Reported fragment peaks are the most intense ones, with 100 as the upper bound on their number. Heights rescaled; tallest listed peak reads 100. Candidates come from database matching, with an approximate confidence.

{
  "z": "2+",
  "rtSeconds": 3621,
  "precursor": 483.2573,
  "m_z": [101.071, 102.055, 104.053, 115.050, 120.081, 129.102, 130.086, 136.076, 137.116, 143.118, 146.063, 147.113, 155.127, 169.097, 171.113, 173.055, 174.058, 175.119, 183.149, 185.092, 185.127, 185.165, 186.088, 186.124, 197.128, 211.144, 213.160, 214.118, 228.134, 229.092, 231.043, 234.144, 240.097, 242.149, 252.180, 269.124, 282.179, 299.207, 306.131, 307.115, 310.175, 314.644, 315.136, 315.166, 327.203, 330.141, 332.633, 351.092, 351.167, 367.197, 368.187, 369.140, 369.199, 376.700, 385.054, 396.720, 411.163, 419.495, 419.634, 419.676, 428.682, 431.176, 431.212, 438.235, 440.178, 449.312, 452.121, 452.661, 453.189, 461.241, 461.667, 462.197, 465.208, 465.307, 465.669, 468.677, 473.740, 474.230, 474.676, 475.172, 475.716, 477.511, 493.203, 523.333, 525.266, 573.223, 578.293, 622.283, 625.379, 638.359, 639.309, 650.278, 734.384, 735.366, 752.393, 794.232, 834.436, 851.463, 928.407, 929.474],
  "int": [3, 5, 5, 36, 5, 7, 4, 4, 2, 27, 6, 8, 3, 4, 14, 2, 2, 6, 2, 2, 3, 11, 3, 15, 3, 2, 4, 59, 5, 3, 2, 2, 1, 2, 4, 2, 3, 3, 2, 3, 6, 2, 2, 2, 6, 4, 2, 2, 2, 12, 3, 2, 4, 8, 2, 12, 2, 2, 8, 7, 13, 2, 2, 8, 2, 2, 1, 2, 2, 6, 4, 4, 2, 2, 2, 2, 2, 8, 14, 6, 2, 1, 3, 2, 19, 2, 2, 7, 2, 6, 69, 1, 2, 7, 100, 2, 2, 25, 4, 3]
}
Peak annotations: 752.393 [y7]; 639.309 [y6]; 214.118 [b2]; 115.050 [b1]; 851.463 [y8]; 525.266 [y5]; 186.124 [a2]; 367.197 [y3]; 185.165 [internal VI-CO]; 147.113 [y1]; 376.700 [y7^2]; 438.235 [y4]; 129.102 [y1-H2O]; 735.366 [y7-NH3]; 622.283 [y6-NH3]; 327.203 [b3]; 310.175 [y2]; 228.134 [internal IN]; 213.160 [internal VI]; 136.076 [imm Y]; 330.141 [internal NSAG]; 130.086 [y1-NH3]; 368.187 [y7-NH3^2]; 299.207 [a3]; 315.166 [internal INS]; 734.384 [y7-H2O]; 834.436 [y8-NH3]
Hits:
#1 [Carbamyl]-AVINSAGYK, probability 99%
PTMs: carbamylation on the N-terminus
Elemental formula: C42H68N12O14
Theoretical neutral mass: 964.4978 Da
Mass error: +2.3 ppm
Share of listed intensity explained: 61%
Bonds covered: 8 of 8
Source protein: Protein Niban 2 (NIBAN2, Q96TA1)
Observed mass: 964.500 Da

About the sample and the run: The sample was prepared from Homo sapiens. Recorded for this sample: material: cells; strain: 143B.TK- and its rho0 derivative (mixed); method: SILAC labelling, Q Exactive; silac mix: rho0 cells versus parental 143B.TK- cells. The protein sample was treated with trypsin for digestion. Fragmented using HCD.